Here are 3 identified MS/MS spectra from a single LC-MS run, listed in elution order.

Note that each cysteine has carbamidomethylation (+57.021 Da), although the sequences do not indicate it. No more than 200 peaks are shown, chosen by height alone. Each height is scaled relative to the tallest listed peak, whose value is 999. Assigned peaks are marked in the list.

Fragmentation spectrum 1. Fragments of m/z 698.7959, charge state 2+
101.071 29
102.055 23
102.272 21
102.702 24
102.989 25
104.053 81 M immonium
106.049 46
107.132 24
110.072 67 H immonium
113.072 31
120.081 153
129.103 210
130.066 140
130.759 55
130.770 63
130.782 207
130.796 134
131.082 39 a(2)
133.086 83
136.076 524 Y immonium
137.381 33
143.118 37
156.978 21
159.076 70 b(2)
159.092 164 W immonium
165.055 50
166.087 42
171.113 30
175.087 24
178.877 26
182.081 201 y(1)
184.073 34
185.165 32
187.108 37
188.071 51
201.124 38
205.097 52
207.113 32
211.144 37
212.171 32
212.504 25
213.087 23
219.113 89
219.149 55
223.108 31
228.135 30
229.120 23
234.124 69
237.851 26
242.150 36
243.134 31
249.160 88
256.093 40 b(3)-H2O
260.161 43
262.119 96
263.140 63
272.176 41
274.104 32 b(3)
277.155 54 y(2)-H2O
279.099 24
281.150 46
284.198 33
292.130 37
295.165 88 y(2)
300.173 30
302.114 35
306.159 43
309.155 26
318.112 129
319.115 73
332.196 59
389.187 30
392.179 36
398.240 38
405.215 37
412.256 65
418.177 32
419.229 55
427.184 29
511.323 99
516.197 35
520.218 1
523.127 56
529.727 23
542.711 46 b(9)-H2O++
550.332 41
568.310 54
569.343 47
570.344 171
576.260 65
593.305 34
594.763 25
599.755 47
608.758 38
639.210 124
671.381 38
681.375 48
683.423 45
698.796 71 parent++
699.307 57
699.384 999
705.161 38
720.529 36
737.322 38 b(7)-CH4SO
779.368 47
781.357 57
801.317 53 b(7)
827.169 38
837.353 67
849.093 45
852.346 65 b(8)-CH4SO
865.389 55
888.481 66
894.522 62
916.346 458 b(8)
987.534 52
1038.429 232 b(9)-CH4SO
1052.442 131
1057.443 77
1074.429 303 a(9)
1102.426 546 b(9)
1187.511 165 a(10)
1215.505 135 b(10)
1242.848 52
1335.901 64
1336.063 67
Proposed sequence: ASDKDM(+15.99)HDWLY - 0.99

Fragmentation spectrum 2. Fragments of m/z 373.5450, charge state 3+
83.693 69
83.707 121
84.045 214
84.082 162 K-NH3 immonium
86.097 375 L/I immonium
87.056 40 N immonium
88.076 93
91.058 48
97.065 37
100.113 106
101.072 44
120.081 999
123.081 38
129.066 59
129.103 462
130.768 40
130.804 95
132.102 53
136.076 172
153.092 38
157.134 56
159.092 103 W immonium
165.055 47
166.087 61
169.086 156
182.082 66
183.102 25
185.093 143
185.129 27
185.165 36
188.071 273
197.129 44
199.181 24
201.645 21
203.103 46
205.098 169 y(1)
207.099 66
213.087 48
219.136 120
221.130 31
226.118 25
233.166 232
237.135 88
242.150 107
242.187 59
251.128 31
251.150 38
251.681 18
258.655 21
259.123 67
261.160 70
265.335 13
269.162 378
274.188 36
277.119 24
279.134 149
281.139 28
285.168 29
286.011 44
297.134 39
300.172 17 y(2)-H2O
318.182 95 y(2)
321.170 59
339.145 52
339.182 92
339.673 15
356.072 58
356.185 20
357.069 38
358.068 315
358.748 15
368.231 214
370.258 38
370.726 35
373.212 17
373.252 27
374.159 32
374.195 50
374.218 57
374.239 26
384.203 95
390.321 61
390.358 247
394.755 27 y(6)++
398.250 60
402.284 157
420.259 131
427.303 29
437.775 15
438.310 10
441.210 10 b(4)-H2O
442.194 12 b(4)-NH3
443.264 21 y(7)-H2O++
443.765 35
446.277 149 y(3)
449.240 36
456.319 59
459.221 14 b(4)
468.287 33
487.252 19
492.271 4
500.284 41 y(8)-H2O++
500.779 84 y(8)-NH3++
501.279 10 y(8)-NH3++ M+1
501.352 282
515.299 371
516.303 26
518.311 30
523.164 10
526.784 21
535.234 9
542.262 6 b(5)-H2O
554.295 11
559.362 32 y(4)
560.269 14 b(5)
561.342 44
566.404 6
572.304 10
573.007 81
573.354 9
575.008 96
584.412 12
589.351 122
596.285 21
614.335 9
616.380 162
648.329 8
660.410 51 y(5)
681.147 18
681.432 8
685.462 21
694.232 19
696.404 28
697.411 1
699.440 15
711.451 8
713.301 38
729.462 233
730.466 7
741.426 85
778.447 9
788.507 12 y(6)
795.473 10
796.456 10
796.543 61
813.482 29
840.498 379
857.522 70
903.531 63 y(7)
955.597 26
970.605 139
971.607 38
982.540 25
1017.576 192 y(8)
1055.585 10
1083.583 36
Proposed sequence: TNDKTIKLW - 0.90
Looks chimeric with: FLQLDVKRV, 3+, precursor 373.23. Ions: b(2) 261.16, y(2) 274.19, y(3) 402.28, y(4) 501.35, y(5) 616.38, y(6) 729.46, y(7) 857.52, y(8) 970.61

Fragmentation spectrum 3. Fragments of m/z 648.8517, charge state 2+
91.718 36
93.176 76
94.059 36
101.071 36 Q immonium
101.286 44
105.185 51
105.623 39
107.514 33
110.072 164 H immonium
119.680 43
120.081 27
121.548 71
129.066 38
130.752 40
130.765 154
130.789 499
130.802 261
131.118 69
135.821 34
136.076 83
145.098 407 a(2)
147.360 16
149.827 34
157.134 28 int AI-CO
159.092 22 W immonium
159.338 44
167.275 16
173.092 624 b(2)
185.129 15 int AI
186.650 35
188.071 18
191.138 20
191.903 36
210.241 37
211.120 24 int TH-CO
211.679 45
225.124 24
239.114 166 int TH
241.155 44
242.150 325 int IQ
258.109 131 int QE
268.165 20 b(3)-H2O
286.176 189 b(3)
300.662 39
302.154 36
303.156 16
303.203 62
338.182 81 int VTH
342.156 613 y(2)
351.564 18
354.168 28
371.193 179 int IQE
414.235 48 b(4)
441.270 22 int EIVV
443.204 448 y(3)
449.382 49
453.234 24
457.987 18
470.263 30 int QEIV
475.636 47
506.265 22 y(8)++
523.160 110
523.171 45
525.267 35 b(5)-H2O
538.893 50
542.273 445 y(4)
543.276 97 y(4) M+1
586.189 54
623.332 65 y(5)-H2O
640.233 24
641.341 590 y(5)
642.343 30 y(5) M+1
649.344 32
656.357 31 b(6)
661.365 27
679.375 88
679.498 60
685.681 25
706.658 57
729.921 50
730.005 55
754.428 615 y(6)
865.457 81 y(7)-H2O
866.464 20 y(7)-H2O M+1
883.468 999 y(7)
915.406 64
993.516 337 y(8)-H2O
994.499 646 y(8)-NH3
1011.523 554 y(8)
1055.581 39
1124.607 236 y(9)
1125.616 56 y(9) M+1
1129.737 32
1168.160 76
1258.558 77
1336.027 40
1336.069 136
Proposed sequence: TAIQEIVVTHW - 0.99

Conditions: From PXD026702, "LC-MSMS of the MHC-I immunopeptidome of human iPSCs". Organism(s): Homo sapiens. No protease was added before measurement. Source instrument: Q Exactive HF.